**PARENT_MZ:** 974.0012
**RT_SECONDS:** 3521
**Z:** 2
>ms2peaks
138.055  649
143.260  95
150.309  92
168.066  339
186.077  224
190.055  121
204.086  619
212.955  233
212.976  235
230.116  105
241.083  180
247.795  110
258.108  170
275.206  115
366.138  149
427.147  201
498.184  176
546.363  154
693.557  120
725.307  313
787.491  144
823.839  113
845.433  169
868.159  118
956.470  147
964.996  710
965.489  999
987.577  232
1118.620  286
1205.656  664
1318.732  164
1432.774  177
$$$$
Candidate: QEEGANLSMEALQASLKK
Confidence: 0.90
Modified residues: none
Elemental formula: C81H139N23O30S
Calculated monoisotopic mass: 1945.9779 Da
Error: +5.1 ppm
Matched intensity: 60%
Bonds covered: 9 of 17
Protein: Solute carrier family 22 member 6 (SLC22A6, Q864Z3)
Position in protein: 298-315
Species: Bos taurus
Observed mass: 1945.988 Da
Residues whose order the peaks leave open: Q1-E2, E3-A5, E10-A11, L12-Q13, A14-L16
Fragment ions: y2 275.206, y5 546.363, y7 787.491, y9 987.577, y10 1118.620, y11 1205.656, y12 1318.732, y13 1432.774, y16^2+ 845.433, b2 258.108, b2-NH3 241.083, b4-NH3 427.147, b5-NH3 498.184, b7-NH3 725.307, a2 230.116, prec-H2O^2+ 964.996, prec-NH3^2+ 965.489

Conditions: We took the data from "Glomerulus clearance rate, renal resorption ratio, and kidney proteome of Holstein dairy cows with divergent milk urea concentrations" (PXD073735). Origin (species): Bos taurus. Recorded for this sample: strain: German Holstein; material: kidney cortex and medulla; medium: total mixed ration, 15% crude protein. Proteins were digested with trypsin. Instrument of acquisition: Q Exactive HF.